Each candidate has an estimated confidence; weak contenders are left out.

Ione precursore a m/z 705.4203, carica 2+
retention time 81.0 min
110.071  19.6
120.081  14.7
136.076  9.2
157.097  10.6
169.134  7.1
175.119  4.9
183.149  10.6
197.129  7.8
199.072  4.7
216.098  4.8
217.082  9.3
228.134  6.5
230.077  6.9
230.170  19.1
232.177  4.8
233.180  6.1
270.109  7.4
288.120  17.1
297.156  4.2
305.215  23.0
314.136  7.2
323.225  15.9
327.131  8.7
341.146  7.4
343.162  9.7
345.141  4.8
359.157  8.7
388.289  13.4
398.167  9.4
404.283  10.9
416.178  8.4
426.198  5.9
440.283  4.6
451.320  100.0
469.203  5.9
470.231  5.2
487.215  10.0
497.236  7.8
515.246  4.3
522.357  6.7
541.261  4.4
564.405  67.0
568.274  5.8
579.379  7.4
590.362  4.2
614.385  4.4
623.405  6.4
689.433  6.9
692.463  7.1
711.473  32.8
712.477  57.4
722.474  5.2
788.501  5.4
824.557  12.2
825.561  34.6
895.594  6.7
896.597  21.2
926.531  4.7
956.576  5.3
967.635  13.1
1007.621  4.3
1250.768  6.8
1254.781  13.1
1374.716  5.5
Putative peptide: VGASEAALFLK(+304.21) [0.99]
Molecular formula: C59[13C]7H109N13[15N]2O18; Calculated monoisotopic mass: 1408.8251 Da; Mass error: +0.7 ppm; Explained intensity: 43%; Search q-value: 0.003; Protein match: Epidermal growth factor receptor substrate 15-like 1 (Eps15l1, A0A8I6A726); Location: 34-44; Species: Rattus norvegicus; Observed mass: 1408.826 Da; Order not shown by the fragments: V1-G2, S4-A6
Labelled peaks: y1 (451.32), y2 (564.41), y3 (711.47), y4 (824.56), y5 (895.59), b2 (157.10), b3 (228.13), b6 (515.25), b4-H2O (297.16), b5-H2O (426.20), b6-H2O (497.24), b7-H2O (568.27), int(GAS) (216.10), int(ASE-H2O) (270.11), int(ASE) (288.12), int(GASE) (345.14), int(ASEA) (359.16), imm. F (120.08), cleaved tag (305.22)

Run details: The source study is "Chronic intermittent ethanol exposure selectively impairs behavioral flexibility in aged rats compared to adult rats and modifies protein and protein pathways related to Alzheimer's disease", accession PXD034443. In terms of species, the sample is from Rattus norvegicus. Conditions of this sample: material: hippocampus; time: young adult (8 weeks old at start); tmt mix: ethanol gavage and water gavage rats; fraction: 2. The proteins were cleaved with trypsin. Source instrument: Q Exactive HF.